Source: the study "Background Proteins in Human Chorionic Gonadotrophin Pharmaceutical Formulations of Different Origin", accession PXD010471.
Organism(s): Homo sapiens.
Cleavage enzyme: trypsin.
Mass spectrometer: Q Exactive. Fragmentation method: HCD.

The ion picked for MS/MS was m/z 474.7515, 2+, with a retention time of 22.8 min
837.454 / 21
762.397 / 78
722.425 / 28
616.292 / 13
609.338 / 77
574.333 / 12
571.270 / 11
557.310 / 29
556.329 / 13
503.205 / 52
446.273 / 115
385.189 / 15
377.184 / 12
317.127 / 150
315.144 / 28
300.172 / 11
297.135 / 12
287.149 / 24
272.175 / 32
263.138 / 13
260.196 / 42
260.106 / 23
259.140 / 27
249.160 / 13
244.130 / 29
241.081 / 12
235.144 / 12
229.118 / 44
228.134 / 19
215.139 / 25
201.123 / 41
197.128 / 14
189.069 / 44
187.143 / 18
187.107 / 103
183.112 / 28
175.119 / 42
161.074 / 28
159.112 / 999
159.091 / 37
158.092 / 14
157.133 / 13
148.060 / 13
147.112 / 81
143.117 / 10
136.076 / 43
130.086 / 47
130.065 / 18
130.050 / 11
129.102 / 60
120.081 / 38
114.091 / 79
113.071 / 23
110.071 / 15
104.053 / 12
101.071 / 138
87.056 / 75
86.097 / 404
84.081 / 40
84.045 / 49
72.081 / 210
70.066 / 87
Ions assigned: {"y1": 147.112, "y2": 260.196, "y3": 446.273, "y4": 574.333, "y6": 762.397, "b2": 187.107, "b3": 244.130, "y1-18": 129.102, "y1-17": 130.086, "y4-17": 557.310, "a2": 159.112, "int. GM-28": 161.074, "int. GM": 189.069, "int. MQ": 260.106, "int. WL-28": 272.175, "int. QW-28": 287.149, "int. WL": 300.172, "int. QW": 315.144, "int. GMQ": 317.127, "int. GMQW": 503.205, "V immonium": 72.081, "Q-17 immonium": 84.045, "K-17 immonium": 84.081, "L/I immonium": 86.097, "Q immonium": 101.071, "M immonium": 104.053, "W immonium": 159.091}
Best hit: SVGMQWLK, probability 99%
Formula: C43H69N11O11S | Calculated monoisotopic mass: 947.4899 Da | Precursor error: -1.5 ppm | Matched intensity: 75% | Backbone bonds with an ion: 6 of 7 | From protein: Fibronectin (FN1, P02751) | Precursor neutral mass: 947.488 Da | Order not fixed by the main ion series: S1-V2